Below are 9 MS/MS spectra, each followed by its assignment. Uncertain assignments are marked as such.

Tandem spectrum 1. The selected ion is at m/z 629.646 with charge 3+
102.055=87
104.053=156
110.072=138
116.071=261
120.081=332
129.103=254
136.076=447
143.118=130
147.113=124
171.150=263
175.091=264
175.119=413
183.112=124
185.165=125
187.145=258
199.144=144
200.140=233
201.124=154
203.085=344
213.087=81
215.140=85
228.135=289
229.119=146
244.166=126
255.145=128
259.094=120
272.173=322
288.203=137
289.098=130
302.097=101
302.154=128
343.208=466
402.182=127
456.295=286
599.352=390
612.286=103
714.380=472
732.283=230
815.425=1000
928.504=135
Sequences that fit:
1) MAVEDADLNITDE(+14.02)IAPR, 90%
Mods: methylation on E13
Theoretical neutral mass: 1885.9091 Da
Matched intensity: 67%
Protein: 3-oxoacyl-[acyl-carrier-protein] synthase 2 (fabF, O34340)
Residues whose order the peaks leave open: M1-A2, E4-D7, L8-N9
Fragment ions: {"102.055": "imm E", "104.053": "imm M", "175.091": "a2", "175.119": "y1", "187.145": "internal IT-CO", "200.140": "internal LN-CO", "201.124": "internal VE-CO", "203.085": "b2", "215.140": "internal IT", "228.135": "internal LN", "229.119": "internal VE", "255.145": "y2-NH3", "259.094": "internal DE(+14.02)", "272.173": "y2", "302.097": "internal DAD", "302.154": "b3", "343.208": "y3", "456.295": "y4", "599.352": "y5", "714.380": "y6", "732.283": "b7", "815.425": "y7", "928.504": "y8"}

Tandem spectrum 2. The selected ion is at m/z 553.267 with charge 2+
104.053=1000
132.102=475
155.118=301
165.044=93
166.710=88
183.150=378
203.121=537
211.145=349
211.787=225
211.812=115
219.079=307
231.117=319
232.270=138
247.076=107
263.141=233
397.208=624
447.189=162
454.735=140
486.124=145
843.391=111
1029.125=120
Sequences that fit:
1) VMTDPIADML, 85%
Mods: none
Theoretical neutral mass: 1104.5195 Da
Matched intensity: 77%
Protein: Small ribosomal subunit protein uS8 (rpsH, P12879)
Residues whose order the peaks leave open: V1-M2, T3-D4, P5-D8
Fragment ions: {"104.053": "imm M", "132.102": "y1", "183.150": "internal PI-CO", "203.121": "a2", "211.145": "internal PI", "219.079": "internal DM-CO", "231.117": "b2", "247.076": "internal DM", "263.141": "y2", "397.208": "internal DPIA", "447.189": "b4", "843.391": "b8"}

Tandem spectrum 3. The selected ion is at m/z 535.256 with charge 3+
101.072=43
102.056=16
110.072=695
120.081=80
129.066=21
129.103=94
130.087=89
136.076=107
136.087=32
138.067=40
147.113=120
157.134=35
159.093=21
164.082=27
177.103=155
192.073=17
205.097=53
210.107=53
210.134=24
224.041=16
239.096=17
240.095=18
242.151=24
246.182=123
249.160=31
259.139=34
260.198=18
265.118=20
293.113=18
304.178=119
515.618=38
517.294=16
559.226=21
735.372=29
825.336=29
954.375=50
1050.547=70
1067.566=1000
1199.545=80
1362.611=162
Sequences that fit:
1) GAIYEGRPN(-17.03)GMNDVK, 20%
2) GAIYEGRPNGMN(-17.03)DVK, 15%
Fragment ions (top candidate): {"101.072": "a2", "102.056": "imm E", "129.066": "b2", "129.103": "y1-H2O", "130.087": "y1-NH3", "136.076": "imm Y", "147.113": "y1", "242.151": "b3", "246.182": "y2", "1199.545": "y11", "1362.611": "y12"}

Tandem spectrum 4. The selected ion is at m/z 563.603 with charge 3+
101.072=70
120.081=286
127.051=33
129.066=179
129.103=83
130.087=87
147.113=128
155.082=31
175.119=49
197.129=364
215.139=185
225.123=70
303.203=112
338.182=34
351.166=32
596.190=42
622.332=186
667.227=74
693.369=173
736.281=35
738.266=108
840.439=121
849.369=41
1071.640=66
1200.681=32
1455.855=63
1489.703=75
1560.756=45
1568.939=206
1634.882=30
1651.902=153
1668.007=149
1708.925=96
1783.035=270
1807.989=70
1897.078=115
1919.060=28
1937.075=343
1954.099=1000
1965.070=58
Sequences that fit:
1) GAAGGEEAALFAGNLYR with a sodium ion in place of a proton (+21.982 Da); the site is not settled, 90%
Protein: Peptide chain release factor 1 (prfA, P45872)
Fragment ions: {"101.072": "a2", "120.081": "imm F", "129.066": "b2", "175.119": "y1", "338.182": "y2", "622.332": "y5", "693.369": "y6", "736.281": "b9", "840.439": "y7", "849.369": "b10", "1489.703": "y14", "1560.756": "y15"}

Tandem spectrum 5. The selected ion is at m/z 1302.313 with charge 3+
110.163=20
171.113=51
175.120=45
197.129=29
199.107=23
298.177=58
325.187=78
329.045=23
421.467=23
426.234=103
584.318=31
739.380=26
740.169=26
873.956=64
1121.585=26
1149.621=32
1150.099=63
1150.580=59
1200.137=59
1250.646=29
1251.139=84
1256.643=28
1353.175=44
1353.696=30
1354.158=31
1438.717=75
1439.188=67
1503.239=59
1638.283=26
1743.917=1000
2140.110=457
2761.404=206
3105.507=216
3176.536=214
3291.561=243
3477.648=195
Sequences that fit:
1) TPVQWDATENGGFTTGTPWIPVAGN(+0.98)YREINAEAALR via the M+1 peak, 40%
2) TPVQWDATENGGFTTGTPWIPVAGNYREIN(+0.98)AEAALR via the M+1 peak, 35%
3) TPVQWDATEN(+0.98)GGFTTGTPWIPVAGNYREINAEAALR via the M+1 peak, 15%
Protein: Trehalose-6-phosphate hydrolase (treA, P39795)
Fragment ions (top candidate): {"171.113": "a2", "175.120": "y1", "199.107": "b2", "298.177": "b3", "426.234": "b4", "739.380": "y13++", "1121.585": "y20++", "1150.099": "y21++", "1251.139": "y23++", "1353.175": "y25++", "1438.717": "y27++", "1503.239": "y28++", "1638.283": "y31-NH3++"}

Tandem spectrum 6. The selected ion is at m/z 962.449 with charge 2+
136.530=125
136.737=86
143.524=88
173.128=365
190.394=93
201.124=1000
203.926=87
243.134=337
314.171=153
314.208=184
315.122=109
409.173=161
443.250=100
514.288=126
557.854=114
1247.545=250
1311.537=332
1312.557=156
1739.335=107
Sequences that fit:
1) SLIEAVC[+71.0371]ELDEELM[+15.9949]DK, 90%
Protein: Elongation factor G (fusA, P80868)
Fragment ions: {"173.128": "a2", "201.124": "b2", "243.134": "internal IE", "314.171": "internal IEA", "314.208": "b3", "409.173": "y3", "443.250": "b4", "514.288": "b5", "1247.545": "y10-CH4SO", "1311.537": "y10"}

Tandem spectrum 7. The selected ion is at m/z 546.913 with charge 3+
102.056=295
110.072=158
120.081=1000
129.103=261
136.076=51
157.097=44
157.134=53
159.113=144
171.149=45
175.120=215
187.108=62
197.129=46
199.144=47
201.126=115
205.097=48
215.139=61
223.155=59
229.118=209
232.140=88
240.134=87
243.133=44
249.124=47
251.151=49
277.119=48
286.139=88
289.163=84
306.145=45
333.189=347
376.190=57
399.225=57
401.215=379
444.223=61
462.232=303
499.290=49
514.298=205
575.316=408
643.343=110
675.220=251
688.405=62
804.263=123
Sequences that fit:
1) VSDSDFEFILETGR with an aluminium ion in place of three protons (+23.958 Da); the site is not settled, 90%
Protein: Putative NAD(P)H nitroreductase YfkO (yfkO, O34475)
Fragment ions: {"102.056": "imm E", "120.081": "imm F", "159.113": "a2", "175.120": "y1", "187.108": "b2", "215.139": "internal LE-CO", "232.140": "y2", "243.133": "internal LE", "249.124": "internal FE-CO", "277.119": "internal FE", "333.189": "y3", "444.223": "y4-H2O", "462.232": "y4", "575.316": "y5", "675.220": "b6", "688.405": "y6", "804.263": "b7"}

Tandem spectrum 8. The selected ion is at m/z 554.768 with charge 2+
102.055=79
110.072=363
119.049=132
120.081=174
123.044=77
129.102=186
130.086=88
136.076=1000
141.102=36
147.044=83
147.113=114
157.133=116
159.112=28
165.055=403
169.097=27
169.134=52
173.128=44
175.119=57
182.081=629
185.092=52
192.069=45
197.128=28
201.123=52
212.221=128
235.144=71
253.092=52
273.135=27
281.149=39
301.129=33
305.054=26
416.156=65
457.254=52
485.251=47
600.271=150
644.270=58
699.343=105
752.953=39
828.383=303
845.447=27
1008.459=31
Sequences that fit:
1) AIYHDVEVY, 98%
Mods: none
Theoretical neutral mass: 1107.5237 Da
Matched intensity: 60%
Protein: ATP-dependent 6-phosphofructokinase (pfkA, O34529)
Residues whose order the peaks leave open: A1-H4
Fragment ions: {"102.055": "imm E", "110.072": "imm H", "136.076": "imm Y", "157.133": "a2", "182.081": "y1", "253.092": "internal HD", "273.135": "internal YH-CO", "281.149": "y2", "301.129": "internal YH", "416.156": "internal YHD", "457.254": "a4", "485.251": "b4", "600.271": "b5", "699.343": "b6", "828.383": "b7"}

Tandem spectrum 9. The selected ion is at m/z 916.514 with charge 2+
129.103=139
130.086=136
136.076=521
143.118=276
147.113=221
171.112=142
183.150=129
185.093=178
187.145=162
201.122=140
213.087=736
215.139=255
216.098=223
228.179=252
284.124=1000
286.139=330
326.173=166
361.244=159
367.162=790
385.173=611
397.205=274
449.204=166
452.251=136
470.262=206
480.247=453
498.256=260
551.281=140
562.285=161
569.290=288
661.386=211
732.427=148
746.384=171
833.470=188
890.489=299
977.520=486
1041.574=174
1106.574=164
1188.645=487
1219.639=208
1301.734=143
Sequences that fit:
1) TVLMPVTITGSDKKAE(+14.02)K, 25%
2) TVLMPVTITGSD(+14.02)KKAEK, 10%
Fragment ions (top candidate): {"129.103": "y1-H2O", "130.086": "y1-NH3", "147.113": "y1", "201.122": "b2", "732.427": "y6", "977.520": "y9"}

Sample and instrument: Species of origin: Bacillus subtilis subsp. subtilis str. 168. The protease here was trypsin. Spectra from Q Exactive.